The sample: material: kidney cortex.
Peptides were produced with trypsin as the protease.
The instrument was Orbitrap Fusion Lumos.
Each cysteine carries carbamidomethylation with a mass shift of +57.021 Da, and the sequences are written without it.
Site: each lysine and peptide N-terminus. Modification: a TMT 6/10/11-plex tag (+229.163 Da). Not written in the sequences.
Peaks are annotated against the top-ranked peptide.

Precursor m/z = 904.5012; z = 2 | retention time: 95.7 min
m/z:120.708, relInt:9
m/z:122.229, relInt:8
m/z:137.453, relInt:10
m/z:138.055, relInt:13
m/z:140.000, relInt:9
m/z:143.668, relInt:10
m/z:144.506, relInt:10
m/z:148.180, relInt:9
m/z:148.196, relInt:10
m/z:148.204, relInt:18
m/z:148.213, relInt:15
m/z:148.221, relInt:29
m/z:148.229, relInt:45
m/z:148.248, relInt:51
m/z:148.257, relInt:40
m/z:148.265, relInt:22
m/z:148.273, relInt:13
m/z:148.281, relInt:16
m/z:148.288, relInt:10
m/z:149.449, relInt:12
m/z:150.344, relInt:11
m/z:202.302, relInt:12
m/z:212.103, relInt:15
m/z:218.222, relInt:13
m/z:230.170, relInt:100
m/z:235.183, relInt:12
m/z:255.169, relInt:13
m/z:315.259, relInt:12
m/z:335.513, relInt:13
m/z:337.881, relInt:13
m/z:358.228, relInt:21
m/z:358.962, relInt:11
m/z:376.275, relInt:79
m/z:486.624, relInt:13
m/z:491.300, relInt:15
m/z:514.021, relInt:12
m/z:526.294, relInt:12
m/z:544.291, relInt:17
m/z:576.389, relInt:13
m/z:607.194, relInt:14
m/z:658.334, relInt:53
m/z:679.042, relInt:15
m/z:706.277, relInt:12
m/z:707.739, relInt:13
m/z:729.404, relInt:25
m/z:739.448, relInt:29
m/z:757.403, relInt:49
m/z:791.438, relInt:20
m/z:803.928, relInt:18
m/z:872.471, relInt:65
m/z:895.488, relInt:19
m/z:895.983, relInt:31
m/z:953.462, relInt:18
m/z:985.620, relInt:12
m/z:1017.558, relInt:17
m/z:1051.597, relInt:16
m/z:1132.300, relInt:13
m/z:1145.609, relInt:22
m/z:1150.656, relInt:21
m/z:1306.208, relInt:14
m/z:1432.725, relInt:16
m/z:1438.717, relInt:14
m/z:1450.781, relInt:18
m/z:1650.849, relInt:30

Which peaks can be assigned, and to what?
y1 376.275
y2 491.300
y5 791.438
y7 1051.597
y8 1150.656
y11 1450.781
b1 358.228
b3 544.291
b4 658.334
b5 757.403
b7 1017.558
b8 1145.609
b11 1432.725
a5 729.404
precursor-H2O++ 895.488
precursor-NH3++ 895.983
tag ion 230.170

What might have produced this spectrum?
* QGENVFLQATDK | confident, 99%